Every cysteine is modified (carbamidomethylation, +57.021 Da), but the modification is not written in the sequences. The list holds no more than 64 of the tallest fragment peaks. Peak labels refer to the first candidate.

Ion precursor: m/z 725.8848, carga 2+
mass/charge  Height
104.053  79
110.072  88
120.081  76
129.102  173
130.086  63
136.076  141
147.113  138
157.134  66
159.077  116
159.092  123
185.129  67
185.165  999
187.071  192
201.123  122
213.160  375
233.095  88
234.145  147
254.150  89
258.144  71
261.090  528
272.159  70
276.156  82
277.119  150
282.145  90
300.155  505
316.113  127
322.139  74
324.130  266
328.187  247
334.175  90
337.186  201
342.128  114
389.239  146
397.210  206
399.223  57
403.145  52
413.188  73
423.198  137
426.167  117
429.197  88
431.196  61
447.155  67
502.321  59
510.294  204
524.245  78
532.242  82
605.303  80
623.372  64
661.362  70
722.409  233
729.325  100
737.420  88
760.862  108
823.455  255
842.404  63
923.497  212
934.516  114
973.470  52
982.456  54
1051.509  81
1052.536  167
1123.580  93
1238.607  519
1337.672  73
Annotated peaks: 147.113 = y1+ +K, 234.145 = y2+ +S, 397.210 = y3+ +Y, 510.294 = y4+ +L, 623.372 = y5+ +I, 737.420 = y6+ +N, 923.497 = y7+ +W, 1052.536 = y8+ +E, 1123.580 = y9+ +A, 1238.607 = y10+ +D, 1337.672 = y11+ +V, 213.160 = b2+ +IV, 328.187 = b3+ +D, 399.223 = b4+ +A, 129.102 = y1-H2O+, 130.086 = y1-NH3+, 185.165 = a2+, 159.077 = int(DA-CO), 187.071 = int(DA), 316.113 = int(DAE), 136.076 = imm Y, 159.092 = imm W
Possible sequences:
  IVDAEWNILYSK 99%
Molecular formula: C68H103N15O20
Calculated mass: 1449.7504 Da
Mass error: +3.2 ppm
Intensity explained: 47%
Bond coverage: 11 of 11
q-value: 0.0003
Species: Psylliodes chrysocephalus
Order taken from the database: none

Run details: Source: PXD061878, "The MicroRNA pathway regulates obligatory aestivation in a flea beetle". Derived from Psylliodes chrysocephalus. Recorded for this sample: material: whole body, adult females (pool of 4). Cleaved with trypsin. Which instrument and fragmentation? Q Exactive and HCD.